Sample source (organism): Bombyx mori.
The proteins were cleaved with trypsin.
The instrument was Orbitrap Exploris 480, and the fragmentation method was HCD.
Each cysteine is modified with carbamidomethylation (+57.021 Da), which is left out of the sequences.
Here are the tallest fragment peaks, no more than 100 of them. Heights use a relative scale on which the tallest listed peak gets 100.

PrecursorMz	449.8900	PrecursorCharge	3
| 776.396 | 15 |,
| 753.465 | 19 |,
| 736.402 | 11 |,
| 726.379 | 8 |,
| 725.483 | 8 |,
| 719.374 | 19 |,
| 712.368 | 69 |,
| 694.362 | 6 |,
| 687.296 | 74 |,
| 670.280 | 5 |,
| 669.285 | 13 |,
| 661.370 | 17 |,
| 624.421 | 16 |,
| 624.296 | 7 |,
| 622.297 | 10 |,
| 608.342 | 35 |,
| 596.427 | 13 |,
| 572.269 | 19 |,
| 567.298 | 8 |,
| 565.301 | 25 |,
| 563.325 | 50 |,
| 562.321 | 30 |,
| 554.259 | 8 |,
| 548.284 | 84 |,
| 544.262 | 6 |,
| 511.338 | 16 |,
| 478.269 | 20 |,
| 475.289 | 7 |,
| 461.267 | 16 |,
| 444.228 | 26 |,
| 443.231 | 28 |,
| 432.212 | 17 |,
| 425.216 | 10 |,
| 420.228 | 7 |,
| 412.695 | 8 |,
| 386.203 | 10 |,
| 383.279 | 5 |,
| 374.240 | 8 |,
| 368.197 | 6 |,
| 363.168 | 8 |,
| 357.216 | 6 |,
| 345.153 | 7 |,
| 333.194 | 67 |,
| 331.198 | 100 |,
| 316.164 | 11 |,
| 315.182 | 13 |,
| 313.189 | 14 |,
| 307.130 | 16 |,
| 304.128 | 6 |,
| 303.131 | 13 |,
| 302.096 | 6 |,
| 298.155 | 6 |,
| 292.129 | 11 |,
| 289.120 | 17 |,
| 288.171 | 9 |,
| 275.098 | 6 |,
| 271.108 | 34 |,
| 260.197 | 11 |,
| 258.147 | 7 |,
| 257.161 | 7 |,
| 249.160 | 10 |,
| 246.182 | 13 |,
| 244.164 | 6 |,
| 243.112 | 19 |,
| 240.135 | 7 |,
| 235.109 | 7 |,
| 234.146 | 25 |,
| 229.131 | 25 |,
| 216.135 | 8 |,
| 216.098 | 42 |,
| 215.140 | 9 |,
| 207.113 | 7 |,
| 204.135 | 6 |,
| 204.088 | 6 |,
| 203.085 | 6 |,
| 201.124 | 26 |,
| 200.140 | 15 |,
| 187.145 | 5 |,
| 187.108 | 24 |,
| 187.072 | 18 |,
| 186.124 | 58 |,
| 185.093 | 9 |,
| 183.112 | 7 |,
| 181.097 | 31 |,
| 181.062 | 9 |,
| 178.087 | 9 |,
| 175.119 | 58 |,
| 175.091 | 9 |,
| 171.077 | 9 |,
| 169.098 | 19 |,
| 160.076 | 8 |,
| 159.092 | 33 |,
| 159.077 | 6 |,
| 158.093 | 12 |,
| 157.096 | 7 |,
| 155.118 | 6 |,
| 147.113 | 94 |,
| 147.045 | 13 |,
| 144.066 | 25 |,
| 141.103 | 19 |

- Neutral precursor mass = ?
  Mass (neutral) 1346.648 Da, computed as (m/z − 1.00728) × 3.

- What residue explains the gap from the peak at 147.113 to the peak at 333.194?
  The two peaks differ by 186.081; this matches tryptophan (W), residue mass 186.079.

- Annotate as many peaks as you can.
  147.113 y1, 333.194 y2, 548.284 y4, 661.370 y5, 776.396 y6, 200.140 b2, 257.161 b3, 386.203 b4, 572.269 b6, 687.296 b7, 315.182 y2-H2O, 316.164 y2-NH3, 444.228 y3-NH3, 183.112 b2-NH3, 240.135 b3-NH3, 368.197 b4-H2O, 185.093 b4-NH3++, 425.216 b5-H2O, 554.259 b6-H2O, 669.285 b7-H2O, 159.092 imm(W)

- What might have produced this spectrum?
  KAGEGEDLSQWK
Probability: 0.99

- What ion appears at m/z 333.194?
  m/z: 333.194 | Ion: y2 | Description: the last 2 residues (WK), charge 1+

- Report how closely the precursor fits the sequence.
  The mass error is +1.1 ppm, as the calculated m/z is 449.8895.

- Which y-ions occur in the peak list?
  y1, y2, y4, y5 and y6.

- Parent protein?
  Vasa intronic protein (101741313, H9JB09), residues 276 to 287.